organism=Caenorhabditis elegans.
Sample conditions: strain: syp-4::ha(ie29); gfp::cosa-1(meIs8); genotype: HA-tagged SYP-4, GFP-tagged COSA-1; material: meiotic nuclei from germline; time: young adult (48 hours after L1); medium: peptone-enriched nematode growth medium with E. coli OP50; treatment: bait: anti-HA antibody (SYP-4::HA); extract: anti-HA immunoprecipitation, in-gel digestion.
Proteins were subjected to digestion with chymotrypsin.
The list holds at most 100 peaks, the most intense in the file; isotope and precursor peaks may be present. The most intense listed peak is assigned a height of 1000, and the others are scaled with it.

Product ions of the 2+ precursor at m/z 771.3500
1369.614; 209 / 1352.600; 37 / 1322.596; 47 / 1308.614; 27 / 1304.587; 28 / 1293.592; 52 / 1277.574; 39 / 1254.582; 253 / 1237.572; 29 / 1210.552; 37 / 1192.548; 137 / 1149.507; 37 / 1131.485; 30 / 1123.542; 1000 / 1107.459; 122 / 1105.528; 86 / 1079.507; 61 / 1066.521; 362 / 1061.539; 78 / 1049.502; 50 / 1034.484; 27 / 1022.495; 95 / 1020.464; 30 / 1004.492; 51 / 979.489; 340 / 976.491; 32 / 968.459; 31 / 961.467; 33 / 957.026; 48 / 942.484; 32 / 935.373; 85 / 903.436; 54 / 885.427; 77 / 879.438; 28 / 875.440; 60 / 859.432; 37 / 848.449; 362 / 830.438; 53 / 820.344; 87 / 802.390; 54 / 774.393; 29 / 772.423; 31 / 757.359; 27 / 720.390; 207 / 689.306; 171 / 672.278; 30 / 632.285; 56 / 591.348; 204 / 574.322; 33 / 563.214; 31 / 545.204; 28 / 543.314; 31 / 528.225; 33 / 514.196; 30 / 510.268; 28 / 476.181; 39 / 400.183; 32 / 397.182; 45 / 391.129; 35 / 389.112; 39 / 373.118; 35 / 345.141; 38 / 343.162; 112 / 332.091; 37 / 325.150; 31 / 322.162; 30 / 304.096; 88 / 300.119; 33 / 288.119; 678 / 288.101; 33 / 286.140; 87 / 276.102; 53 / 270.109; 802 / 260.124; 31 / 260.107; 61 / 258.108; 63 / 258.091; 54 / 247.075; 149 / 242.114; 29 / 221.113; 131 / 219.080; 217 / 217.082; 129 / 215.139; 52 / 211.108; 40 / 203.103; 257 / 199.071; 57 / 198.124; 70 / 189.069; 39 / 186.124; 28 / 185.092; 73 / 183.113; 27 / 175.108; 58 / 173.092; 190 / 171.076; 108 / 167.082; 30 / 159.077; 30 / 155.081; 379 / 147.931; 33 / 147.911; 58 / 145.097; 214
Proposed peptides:
* ATDMGSMQERITTT: almost certain
Mods: none
Chemical formula: C60H104N18O25S2
Calculated monoisotopic mass: 1540.6861 Da
Explained intensity: 70%
Cleavages seen: 11 of 13
From protein: ATP synthase subunit beta, mitochondrial (atp-2, P46561)
Position in protein: 345-358
Taxon: Caenorhabditis elegans
Precursor neutral mass: 1540.685 Da
Termini: one end was not made by the enzyme
Order not shown by the fragments: A1-T2
Peak identities: 1123.542 y10, 270.109 b3-18, 288.119 b3, 155.081 b2-18, 1066.521 y9, 848.449 y7, 979.489 y8, 203.103 y2-18, 1254.582 y11, 219.080 int SM, 145.097 a2, 1369.614 y12, 720.390 y6, 591.348 y5, 173.092 b2, 247.075 int DM, 221.113 y2, 217.082 int TD, 1107.459 b10, 304.096 int DMG, 1105.528 y10-18, 258.108 int QE, 260.107 int MQ, 199.071 int TD-18, 258.091 int MGS-18, 276.102 int MGS, 830.438 y7-18, 215.139 int IT, 1049.502 y9-17, 476.181 b5, 189.069 int MG, 391.129 int DMGS, 574.322 y5-17, 260.124 a3, 563.214 b6, 322.162 y3, 545.204 b6-18